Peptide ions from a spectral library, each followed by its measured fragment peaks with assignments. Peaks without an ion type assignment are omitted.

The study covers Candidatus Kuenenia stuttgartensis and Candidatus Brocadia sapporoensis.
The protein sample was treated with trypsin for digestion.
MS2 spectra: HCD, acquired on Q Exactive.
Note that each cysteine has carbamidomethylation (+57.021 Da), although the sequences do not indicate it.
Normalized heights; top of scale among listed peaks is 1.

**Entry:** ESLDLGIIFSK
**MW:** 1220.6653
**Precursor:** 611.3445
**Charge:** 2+
#  m/z  相対強度  帰属
1  86.097  1.00  Imm-L/I
2  88.040  0.03  Imm-D
3  102.056  0.08  a1
4  120.081  0.52  Imm-F
5  129.103  0.31  y1-H2O
6  130.087  0.05  y1-NH3
7  143.119  0.03  int(LG-CO)
8  147.114  0.09  y1
9  171.114  0.03  int(LG)
10  173.129  0.04  int(SL-CO)
11  183.114  0.03  int(SL-H2O)
12  189.088  0.04  a2
13  199.072  0.05  b2-H2O
14  201.124  0.10  int(SL)
15  217.083  0.04  b2
16  229.119  0.06  int(LD)
17  233.166  0.19  int(IF-CO)
18  234.146  0.08  y2
19  261.161  0.03  int(IF)
20  284.198  0.04  int(LGI)
21  286.141  0.03  int(DLG)
22  312.157  0.03  b3-H2O
23  381.217  0.08  y3
24  399.228  0.03  int(LDLG)
25  427.183  0.04  b4-H2O
26  494.299  0.05  y4
27  664.407  0.06  y6
28  777.485  0.03  y7
29  892.509  0.03  y8
Posterior probability: 99%

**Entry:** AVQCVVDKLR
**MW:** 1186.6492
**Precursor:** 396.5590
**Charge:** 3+
#  m/z  相対強度  帰属
1  84.045  0.20  Imm-Q-NH3
2  84.082  0.23  Imm-K-NH3
3  86.097  0.55  Imm-L/I
4  101.072  0.22  Imm-Q
5  143.118  1.00  a2
6  171.114  0.15  b2
7  175.120  0.31  y1
8  200.140  0.05  y3-NH3++
9  288.204  0.08  y2
10  315.702  0.04  y5++
11  416.300  0.32  y3
12  445.251  0.05  y7++
13  500.276  0.26  y8-H2O++
14  531.328  0.28  y4
15  630.398  0.30  y5
16  729.465  0.19  y6
17  889.497  0.06  y7
Posterior probability: 99%

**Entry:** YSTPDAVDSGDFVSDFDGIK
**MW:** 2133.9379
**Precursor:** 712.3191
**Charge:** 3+
#  m/z  相対強度  帰属
1  120.081  1.00  Imm-F
2  129.102  0.14  y1-H2O
3  130.086  0.12  y1-NH3
4  136.075  0.18  Imm-Y
5  143.118  0.04  int(AV-CO)
6  147.112  0.16  y1
7  171.112  0.03  int(AV)
8  175.071  0.05  int(DS-CO)
9  185.055  0.03  int(DS-H2O)
10  185.092  0.04  int(PD-CO)
11  187.071  0.03  int(DA)
12  203.066  0.08  int(DS)
13  213.086  0.12  int(PD)
14  223.107  0.04  a2
15  233.091  0.07  b2-H2O
16  235.107  0.09  int(DF-CO)
17  242.076  0.05  int(DSG-H2O)
18  260.087  0.08  int(DSG)
19  260.196  0.04  y2
20  263.102  0.08  int(DF)
21  284.123  0.21  int(PDA)
22  286.139  0.03  int(STP)
23  296.123  0.06  int(TPD-H2O)
24  302.134  0.03  int(VDS)
25  314.134  0.03  int(TPD)
26  317.217  0.26  y3
27  320.123  0.08  int(GDF)
28  334.139  0.09  b3-H2O
29  375.114  0.09  int(DSGD)
30  383.191  0.09  int(PDAV)
31  385.171  0.03  int(TPDA)
32  432.244  0.07  y4
33  435.150  0.03  int(DFDG)
34  498.218  0.09  int(PDAVD)
35  579.312  0.12  y5
36  607.271  0.05  a6
37  617.255  0.05  b6-H2O
38  635.266  0.05  b6
39  694.339  0.08  y6
40  734.334  0.04  b7
41  763.360  0.04  y7-H2O
42  781.371  0.52  y7
43  880.439  0.12  y8
44  1027.506  0.04  y9
45  1108.440  0.05  b11
Posterior probability: 99%